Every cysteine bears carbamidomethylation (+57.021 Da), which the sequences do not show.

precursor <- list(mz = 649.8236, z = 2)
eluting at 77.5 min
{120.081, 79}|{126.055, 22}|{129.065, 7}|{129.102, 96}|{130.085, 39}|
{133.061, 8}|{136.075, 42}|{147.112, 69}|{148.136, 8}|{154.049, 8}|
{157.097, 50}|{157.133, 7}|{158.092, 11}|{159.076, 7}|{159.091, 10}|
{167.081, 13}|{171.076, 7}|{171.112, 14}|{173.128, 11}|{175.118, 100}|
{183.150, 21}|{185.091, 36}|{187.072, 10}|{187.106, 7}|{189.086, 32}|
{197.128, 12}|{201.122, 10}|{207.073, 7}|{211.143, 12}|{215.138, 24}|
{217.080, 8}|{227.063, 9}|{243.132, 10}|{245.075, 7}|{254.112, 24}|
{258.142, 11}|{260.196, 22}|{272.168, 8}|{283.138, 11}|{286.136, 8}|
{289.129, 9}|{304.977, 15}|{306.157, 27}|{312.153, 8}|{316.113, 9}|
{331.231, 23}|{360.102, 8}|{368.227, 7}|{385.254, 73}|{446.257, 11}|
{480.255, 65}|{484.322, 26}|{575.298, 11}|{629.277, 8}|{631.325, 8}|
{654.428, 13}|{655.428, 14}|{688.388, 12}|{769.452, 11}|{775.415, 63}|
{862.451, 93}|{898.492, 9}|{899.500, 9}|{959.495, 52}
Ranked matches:
* (-17.03)-QDIPSSLEDALK [99%]
Modified residues: cyclisation to pyroglutamate on the N-terminus; Theoretical neutral mass: 1297.6402 Da; Share of listed intensity explained: 40%; Cleavages seen: 10 of 11; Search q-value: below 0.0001; Source protein: Kinetochore-associated protein 1 (Kntc1, Q8C3Y4); Location: 871-882; Neutral mass: 1297.633 Da; Order taken from the database: Q1-D2
Fragment annotation: {"y1-H2O": 129.102, "y8": 862.451, "y1": 147.112, "y9(2+)": 480.255, "y7": 775.415, "y9": 959.495, "y1-NH3": 130.085, "y3": 331.231, "y2": 260.196, "y6": 688.388, "y4": 446.257, "y5": 575.298, "b2": 227.063, "internal-EDA": 316.113, "internal-PSSLED": 629.277, "a3": 312.153}

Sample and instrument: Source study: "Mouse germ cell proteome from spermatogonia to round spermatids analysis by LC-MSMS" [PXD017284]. The specimen is from Mus musculus. The proteins underwent trypsin digestion. The peptide ions were fragmented by HCD; the mass spectrometer was Q Exactive HF.